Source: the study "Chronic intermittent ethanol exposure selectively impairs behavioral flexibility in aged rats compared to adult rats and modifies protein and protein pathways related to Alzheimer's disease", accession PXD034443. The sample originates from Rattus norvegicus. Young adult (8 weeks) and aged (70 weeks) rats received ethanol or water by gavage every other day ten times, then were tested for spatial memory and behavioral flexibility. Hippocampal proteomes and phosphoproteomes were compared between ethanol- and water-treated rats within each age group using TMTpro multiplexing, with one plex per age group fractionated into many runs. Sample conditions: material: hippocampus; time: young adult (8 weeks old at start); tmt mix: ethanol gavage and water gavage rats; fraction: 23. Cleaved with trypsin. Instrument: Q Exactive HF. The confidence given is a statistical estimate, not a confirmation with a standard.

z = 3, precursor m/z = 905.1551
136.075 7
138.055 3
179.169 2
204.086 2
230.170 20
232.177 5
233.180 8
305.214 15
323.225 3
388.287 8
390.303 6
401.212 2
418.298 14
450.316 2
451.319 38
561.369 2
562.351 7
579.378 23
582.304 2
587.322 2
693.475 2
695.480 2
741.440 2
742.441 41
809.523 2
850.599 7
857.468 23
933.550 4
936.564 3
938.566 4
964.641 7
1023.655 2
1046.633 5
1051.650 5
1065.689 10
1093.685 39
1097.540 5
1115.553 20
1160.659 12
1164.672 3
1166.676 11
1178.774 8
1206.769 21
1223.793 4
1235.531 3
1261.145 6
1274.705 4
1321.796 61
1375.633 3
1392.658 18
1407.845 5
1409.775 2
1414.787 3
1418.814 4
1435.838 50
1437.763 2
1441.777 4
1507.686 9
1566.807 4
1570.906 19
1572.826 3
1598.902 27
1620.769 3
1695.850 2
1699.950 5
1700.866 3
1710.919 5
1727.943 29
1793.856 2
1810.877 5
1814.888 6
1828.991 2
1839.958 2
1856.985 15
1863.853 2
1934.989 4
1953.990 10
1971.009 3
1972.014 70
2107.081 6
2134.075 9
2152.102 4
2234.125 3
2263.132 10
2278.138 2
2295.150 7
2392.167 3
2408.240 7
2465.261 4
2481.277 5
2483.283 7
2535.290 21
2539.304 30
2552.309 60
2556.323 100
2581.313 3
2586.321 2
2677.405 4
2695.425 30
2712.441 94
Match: (tmtpro)-IK(tmtpro)NEIDNYEEDYQK(tmtpro)
Match confidence: near certain
Chemical formula: C102[13C]21H192N22[15N]6O39
Mass error: +0.2 ppm
Share of listed intensity explained: 53%
Backbone bonds with an ion: 13 of 13
Species: Rattus norvegicus
Peptide ends: one end was not made by the enzyme
Peak annotations: 136.075 is imm(Y), 305.214 is cleaved tag, 390.303 is a1, 418.298 is b1, 451.319 is y1, 561.369 is y2-H2O, 562.351 is y2-NH3, 579.378 is y2, 742.441 is y3, 850.599 is b2, 857.468 is y4, 964.641 is b3, 1065.689 is a4, 1093.685 is b4, 1097.540 is y6-H2O, 1115.553 is y6, 1178.774 is a5, 1206.769 is b5, 1321.796 is b6, 1375.633 is y8-NH3, 1392.658 is y8, 1407.845 is a7, 1418.814 is b7-NH3, 1435.838 is b7, 1507.686 is y9, 1570.906 is a8, 1598.902 is b8, 1620.769 is y10, 1699.950 is a9, 1710.919 is b9-NH3, 1727.943 is b9, 1828.991 is a10, 1839.958 is b10-NH3, 1856.985 is b10, 1863.853 is y12, 1953.990 is b11-H2O, 1972.014 is b11, 2263.132 is b13, 2278.138 is y13-H2O